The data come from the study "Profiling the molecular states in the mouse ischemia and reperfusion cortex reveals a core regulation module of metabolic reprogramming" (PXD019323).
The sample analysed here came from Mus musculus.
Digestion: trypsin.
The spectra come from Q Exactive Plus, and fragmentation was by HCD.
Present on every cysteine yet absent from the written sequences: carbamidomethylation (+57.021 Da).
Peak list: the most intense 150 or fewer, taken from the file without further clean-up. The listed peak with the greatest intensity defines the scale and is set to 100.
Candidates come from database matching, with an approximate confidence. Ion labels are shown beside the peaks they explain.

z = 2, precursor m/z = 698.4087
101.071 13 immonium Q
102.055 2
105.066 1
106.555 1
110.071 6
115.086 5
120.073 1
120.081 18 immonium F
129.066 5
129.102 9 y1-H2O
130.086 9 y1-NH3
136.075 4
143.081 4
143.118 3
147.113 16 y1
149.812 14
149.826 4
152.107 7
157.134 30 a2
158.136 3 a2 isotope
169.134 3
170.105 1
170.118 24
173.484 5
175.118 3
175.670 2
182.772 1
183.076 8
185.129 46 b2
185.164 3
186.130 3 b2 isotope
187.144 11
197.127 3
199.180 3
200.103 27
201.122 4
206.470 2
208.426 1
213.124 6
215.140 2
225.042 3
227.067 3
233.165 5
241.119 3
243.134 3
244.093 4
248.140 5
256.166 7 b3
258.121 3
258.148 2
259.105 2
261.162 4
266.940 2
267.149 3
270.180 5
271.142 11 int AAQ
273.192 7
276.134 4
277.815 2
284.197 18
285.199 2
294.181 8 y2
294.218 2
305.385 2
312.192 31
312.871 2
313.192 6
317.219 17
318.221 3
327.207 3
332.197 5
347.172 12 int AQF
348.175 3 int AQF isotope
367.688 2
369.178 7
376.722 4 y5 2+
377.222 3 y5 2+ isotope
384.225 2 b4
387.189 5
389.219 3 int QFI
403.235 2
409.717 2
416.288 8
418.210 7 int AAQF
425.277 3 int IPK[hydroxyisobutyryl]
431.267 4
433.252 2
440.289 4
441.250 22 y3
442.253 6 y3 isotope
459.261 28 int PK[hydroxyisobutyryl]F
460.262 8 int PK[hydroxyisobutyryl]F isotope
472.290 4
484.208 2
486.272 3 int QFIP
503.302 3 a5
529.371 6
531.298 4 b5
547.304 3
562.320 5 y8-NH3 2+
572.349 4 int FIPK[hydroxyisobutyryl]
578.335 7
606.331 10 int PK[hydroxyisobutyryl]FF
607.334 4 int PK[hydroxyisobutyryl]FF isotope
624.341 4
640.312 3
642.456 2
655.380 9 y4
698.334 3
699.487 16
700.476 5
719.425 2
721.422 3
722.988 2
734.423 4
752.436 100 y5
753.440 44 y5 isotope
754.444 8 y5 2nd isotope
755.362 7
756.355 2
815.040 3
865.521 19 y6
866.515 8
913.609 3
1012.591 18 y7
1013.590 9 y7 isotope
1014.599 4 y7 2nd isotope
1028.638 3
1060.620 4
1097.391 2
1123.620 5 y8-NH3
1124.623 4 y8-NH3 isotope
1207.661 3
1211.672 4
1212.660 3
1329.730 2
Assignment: LAAQFIPK[hydroxyisobutyryl]FFK (90%)
Mods: hydroxyisobutyrylation on K8 | Molecular formula: C71H106N14O15 | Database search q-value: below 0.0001 | Protein: Apoptosis inhibitor 5 (Api5, O35841) | Species: Mus musculus | Precursor neutral mass: 1394.803 Da | Order not shown by the fragments: L1-A2